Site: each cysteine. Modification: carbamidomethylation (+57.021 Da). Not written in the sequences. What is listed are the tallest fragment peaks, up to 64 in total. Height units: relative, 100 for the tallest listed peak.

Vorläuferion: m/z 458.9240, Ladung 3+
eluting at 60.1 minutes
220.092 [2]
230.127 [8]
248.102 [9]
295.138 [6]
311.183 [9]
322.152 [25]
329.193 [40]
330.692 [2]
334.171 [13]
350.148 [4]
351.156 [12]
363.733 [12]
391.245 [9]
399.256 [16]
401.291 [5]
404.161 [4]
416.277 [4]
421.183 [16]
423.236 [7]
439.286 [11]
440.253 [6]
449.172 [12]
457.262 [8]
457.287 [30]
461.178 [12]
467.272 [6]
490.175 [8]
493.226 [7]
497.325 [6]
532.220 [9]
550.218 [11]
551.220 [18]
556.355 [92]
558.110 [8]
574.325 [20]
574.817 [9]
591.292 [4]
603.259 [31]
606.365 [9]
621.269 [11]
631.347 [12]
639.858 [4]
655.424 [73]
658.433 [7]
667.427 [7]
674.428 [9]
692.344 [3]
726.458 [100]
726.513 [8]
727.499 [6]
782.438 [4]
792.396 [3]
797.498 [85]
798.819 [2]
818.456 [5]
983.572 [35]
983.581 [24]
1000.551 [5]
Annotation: 311.183 is y3-H2O, 322.152 is internal YW-CO, 329.193 is y3, 350.148 is internal YW, 363.733 is y7^2, 399.256 is y8^2, 421.183 is internal YWA, 457.287 is y4, 556.355 is y5, 655.424 is y6, 726.458 is y7, 797.498 is y8, 983.581 is y9
ID: VEYWAAVVKPGR - confident
Chemical formula: C65H99N17O16
Calculated monoisotopic mass: 1373.7456 Da
Error: +3.3 ppm
Share of listed intensity explained: 57%
Backbone bonds with an ion: 7 of 11
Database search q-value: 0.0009
From protein: Large ribosomal subunit protein uL16 (rplP, A5FMZ3)
Location: 92-103
Specificity: one end was not made by the enzyme
Order not fixed by the main ion series: V1-Y3, P10-R12

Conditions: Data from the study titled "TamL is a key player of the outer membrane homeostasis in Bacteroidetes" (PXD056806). The biological material was derived from Flavobacterium johnsoniae. Protease: trypsin. For these measurements the instrument was timsTOF Pro.